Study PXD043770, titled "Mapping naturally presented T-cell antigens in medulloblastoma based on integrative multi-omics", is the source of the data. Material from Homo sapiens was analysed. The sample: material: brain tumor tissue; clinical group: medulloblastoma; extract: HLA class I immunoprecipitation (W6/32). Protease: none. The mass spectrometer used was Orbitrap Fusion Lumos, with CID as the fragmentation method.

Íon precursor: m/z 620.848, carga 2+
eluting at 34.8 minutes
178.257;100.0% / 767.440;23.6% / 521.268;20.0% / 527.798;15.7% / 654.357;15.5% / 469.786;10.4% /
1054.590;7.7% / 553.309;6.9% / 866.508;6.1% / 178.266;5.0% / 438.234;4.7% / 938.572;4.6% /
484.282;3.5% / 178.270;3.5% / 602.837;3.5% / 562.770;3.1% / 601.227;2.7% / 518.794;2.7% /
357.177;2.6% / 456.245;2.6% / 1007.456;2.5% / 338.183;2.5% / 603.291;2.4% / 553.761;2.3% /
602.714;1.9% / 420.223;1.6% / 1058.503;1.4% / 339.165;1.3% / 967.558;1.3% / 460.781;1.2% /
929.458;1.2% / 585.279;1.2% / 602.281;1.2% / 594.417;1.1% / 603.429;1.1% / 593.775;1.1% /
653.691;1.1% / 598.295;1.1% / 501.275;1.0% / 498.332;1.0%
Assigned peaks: 338.183 (y2 +YR), 553.309 (y4 +SK), 654.357 (y5 +T), 767.440 (y6 +L), 866.508 (y7 +V), 967.558 (y8 +T), 484.282 (y8^2+), 1054.590 (y9 +S), 527.798 (y9^2+), 518.794 (y9-18^2+), 357.177 (b4-18), 456.245 (b5-18)
Peptide: SVSTVLTSKYR
Estimated confidence: 99%
Lower-ranked matches: none in contention
Calculated monoisotopic mass: 1239.6823 Da
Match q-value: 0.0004
Observed mass: 1239.681 Da
Stretches of unproven order: S1-V2, S8-K9, Y10-R11